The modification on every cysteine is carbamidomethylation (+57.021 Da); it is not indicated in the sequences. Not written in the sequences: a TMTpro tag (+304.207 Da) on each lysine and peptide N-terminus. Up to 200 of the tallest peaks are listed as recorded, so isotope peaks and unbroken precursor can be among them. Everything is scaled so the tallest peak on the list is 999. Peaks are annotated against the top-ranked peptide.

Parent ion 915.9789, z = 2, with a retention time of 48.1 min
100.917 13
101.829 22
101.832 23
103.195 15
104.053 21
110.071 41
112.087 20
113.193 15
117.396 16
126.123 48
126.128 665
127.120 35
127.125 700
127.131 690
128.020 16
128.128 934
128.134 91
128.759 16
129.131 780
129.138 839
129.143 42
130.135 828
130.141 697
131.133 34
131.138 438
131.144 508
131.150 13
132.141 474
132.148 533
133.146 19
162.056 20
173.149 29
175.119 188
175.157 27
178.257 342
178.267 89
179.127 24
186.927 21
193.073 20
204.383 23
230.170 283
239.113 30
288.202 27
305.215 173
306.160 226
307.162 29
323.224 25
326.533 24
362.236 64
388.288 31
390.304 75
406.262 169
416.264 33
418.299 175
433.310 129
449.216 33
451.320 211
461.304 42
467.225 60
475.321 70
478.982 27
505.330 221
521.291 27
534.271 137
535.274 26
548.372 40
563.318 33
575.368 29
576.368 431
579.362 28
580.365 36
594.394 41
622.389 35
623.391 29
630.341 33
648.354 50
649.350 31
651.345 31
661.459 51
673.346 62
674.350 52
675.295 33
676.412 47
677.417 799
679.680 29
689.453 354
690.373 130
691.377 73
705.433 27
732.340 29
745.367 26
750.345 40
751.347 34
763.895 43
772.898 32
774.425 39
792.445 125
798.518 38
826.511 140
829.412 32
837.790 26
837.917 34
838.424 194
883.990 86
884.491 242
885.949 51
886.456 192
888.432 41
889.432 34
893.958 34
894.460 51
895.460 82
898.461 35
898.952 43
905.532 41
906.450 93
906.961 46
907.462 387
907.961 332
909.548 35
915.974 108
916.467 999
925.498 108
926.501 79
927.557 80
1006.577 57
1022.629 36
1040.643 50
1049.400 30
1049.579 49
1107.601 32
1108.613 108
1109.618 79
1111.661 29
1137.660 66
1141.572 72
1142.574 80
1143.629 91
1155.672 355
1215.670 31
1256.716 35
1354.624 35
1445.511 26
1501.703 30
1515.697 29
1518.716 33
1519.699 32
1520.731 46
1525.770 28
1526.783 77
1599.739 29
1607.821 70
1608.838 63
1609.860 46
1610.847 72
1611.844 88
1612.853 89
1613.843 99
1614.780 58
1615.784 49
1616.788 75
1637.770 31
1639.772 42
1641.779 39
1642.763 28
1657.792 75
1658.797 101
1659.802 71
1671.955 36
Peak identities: 175.119 y_1 +R, 306.160 y_2 +M, 534.271 y_4 +VE, 690.373 y_5 +R, 906.450 y_7 +TD, 418.299 b_1 +L, 475.321 b_2 +G, 622.389 b_3 +F, 925.498 b_6 +TSD, 1141.572 b_8 +TD, 673.346 y_5-NH3, 888.432 y_7-H2O, 705.433 b_4-H2O, 390.304 a_1, 594.394 a_3, 907.462 parent-NH3++, 915.974 parent++, 104.053 immonium M, 112.087 immonium R-NH3, 305.215 cleaved tag, 126.123 reporter ion, 126.128 reporter ion, 127.120 reporter ion, 127.125 reporter ion, 127.131 reporter ion, 128.128 reporter ion, 128.134 reporter ion, 129.131 reporter ion, 129.138 reporter ion, 129.143 reporter ion, 130.135 reporter ion, 130.141 reporter ion, 131.133 reporter ion, 131.138 reporter ion, 131.144 reporter ion, 131.150 reporter ion, 132.141 reporter ion, 132.148 reporter ion, 133.146 reporter ion, 307.162 y_2 13C, 535.274 y_4 13C, 623.391 b_3 13C, 674.350 y_5-NH3 13C, 691.377 y_5 13C, 889.432 y_7-H2O 13C, 907.961 parent-NH3++ 13C, 926.501 b_6 13C, 1142.574 b_8 13C
Interpretation: LGFTSDTDRVEMR
Certainty: probable
Formula: C71[13C]7H128N20[15N]2O26S
Monoisotopic mass: 1829.9266 Da
Error: +9.1 ppm
Backbone bonds with an ion: 8 of 12
From protein: Ankyrin-1 (Ank1, Q02357)
Protein's organism: Mus musculus
Observed mass: 1829.943 Da
Residues the ladder does not order: T4-D6, T7-D8, V10-E11
Apparently also in the isolation window: TVAIHTLDPEK, charge 2, m/z 916.55; its peaks: 451.320 y_1, 505.330 b_2, 576.368 b_3, 580.365 y_2, 677.417 y_3, 689.453 b_4, 792.445 y_4, 826.511 b_5, 905.532 y_5, 927.557 b_6, 1006.577 y_6, 1040.643 b_7, 1143.629 y_7, 1155.672 b_8, 1256.716 y_8

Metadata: The biological source of the sample is Mus musculus. Proteins were proteolysed with trypsin. Instrument: Orbitrap Fusion Lumos; fragmentation: HCD.